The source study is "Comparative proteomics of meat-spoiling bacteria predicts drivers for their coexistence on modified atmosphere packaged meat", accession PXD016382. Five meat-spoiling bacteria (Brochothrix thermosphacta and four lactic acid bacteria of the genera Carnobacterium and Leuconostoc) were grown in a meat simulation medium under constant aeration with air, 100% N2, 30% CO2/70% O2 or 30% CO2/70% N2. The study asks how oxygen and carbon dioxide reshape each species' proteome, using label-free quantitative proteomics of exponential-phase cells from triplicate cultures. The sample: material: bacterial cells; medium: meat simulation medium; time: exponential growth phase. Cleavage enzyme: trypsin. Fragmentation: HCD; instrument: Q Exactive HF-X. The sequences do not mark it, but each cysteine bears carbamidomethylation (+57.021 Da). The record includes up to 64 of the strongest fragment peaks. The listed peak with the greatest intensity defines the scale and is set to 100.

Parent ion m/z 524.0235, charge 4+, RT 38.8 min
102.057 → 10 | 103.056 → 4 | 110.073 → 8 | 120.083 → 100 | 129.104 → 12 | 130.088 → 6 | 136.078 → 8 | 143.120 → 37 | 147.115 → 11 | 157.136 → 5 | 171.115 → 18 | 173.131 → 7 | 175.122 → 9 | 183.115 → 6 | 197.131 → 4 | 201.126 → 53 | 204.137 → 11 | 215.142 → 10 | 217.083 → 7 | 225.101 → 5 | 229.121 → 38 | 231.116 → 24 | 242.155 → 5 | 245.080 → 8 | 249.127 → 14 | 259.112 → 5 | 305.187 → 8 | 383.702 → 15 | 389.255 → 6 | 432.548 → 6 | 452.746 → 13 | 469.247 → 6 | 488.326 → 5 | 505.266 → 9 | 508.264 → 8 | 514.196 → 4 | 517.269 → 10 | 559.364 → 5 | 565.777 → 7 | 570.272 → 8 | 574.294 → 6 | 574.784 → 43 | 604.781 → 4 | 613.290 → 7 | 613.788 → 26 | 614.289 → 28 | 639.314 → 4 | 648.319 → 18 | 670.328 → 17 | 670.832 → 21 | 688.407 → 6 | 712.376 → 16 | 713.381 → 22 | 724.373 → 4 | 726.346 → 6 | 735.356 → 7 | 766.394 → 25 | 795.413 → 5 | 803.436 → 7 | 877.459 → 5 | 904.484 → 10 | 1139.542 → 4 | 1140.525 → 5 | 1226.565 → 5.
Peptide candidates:
1. AVAITDHSVAQSFPDAHAAGK (90%)
PTMs: none | Chemical formula: C91H141N27O30 | Calculated monoisotopic mass: 2092.0338 Da | Precursor mass error: +14.9 ppm | Share of listed intensity explained: 31% | Protein: DNA polymerase III PolC-type (polC, A0A1D2JQL0) | Species: Brochothrix thermosphacta | Observed mass: 2092.065 Da | Residues whose order the peaks leave open: A1-V2, I4-D6, H7-S8, V9-F13, P14-A19
Matched peaks:
110.073	immonium H
120.083	immonium F
129.104	y1-H2O
130.088	y1-NH3
143.120	a2
147.115	y1
171.115	b2
204.137	y2
242.155	b3
383.702	y8^2
508.264	y15^3
766.394	y8
795.413	b8